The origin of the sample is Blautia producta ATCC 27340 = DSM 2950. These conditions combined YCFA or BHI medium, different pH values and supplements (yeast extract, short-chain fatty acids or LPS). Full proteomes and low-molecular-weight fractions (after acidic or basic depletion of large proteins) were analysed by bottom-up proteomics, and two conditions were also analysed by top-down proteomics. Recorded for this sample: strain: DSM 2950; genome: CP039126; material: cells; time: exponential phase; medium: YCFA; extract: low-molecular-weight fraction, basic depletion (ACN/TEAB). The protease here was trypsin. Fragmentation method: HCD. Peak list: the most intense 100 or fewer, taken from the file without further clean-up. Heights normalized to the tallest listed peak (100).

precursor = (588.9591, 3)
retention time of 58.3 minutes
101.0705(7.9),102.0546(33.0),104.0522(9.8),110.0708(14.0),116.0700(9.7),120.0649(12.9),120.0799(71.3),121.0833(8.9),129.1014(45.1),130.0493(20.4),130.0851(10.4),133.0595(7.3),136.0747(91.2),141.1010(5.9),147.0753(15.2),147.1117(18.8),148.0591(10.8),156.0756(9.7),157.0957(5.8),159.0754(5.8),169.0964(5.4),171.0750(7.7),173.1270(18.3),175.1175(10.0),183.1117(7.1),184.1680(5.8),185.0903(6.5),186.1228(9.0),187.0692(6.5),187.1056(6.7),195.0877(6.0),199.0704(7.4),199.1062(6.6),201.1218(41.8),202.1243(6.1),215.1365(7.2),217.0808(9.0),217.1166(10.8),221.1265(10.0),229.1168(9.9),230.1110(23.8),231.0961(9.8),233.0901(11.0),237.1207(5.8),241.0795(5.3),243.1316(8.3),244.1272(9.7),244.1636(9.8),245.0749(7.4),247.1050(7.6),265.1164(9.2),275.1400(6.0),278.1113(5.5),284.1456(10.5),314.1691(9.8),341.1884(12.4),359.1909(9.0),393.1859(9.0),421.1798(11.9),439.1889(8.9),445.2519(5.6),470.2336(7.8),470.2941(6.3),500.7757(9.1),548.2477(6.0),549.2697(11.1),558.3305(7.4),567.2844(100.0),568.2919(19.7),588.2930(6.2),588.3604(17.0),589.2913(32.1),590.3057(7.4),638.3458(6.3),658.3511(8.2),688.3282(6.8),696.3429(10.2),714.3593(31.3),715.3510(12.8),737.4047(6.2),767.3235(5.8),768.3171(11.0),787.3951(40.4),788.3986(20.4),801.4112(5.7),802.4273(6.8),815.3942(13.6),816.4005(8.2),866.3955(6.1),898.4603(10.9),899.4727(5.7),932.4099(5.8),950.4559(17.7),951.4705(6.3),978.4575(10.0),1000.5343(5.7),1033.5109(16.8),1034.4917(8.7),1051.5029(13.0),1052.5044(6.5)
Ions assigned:
102.0546	Imm-E
104.0522	Imm-M
110.0708	Imm-H
120.0799	Imm-F
121.0833	Imm-F isotope
129.1014	y1-H2O
130.0851	y1-NH3
136.0747	Imm-Y
147.1117	y1
159.0754	internal GE-CO
187.0692	internal GE
195.0877	internal GH
201.1218	internal EV-CO
202.1243	internal EV-CO isotope
215.1365	internal LE-CO
229.1168	internal EV
237.1207	internal YT-CO
243.1316	internal LE
247.1050	internal YT-H2O
265.1164	internal YT
275.1400	y5-H2O++
284.1456	y5++
341.1884	y3
421.1798	internal PEGH
470.2336	y4
470.2941	b4
549.2697	y5-H2O
567.2844	y5
568.2919	y5 isotope
658.3511	b6
696.3429	y6-H2O
714.3593	y6
787.3951	b7
788.3986	b7 isotope
815.3942	y7
816.4005	y7 isotope
950.4559	b8
978.4575	y8
1051.5029	b9
1052.5044	b9 isotope
First choice: KLEVMGEYTFPEGHK [0.99]
Modified residues: none | Molecular formula: C80H121N19O24S | Error: +0.1 ppm | Bond coverage: 9 of 14 | Protein's organism: Blautia producta